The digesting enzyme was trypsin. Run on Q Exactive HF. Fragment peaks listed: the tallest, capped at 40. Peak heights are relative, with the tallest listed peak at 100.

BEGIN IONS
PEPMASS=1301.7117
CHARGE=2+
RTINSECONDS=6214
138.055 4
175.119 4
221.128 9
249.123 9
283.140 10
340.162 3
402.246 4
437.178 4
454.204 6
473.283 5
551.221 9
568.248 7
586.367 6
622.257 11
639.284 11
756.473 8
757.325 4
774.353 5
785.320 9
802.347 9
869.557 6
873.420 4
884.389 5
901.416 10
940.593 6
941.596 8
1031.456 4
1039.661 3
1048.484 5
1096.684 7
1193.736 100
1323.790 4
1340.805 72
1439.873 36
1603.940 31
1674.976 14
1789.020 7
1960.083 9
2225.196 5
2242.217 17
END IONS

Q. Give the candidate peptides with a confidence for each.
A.
1. TFIPGQGNNAYVFPGVALGIIAGGIR: 99%

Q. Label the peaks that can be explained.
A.
  175.119 y1
  402.246 y4
  473.283 y5
  586.367 y6
  756.473 y8
  869.557 y9
  940.593 y10
  1039.661 y11
  1096.684 y12
  1193.736 y13
  1340.805 y14
  1439.873 y15
  249.123 b2
  221.128 a2
  283.140 int(PGQ)
  340.162 int(PGQG)
  454.204 int(PGQGN)
  568.248 int(PGQGNN)

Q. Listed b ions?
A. b2.

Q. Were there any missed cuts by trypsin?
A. None were missed.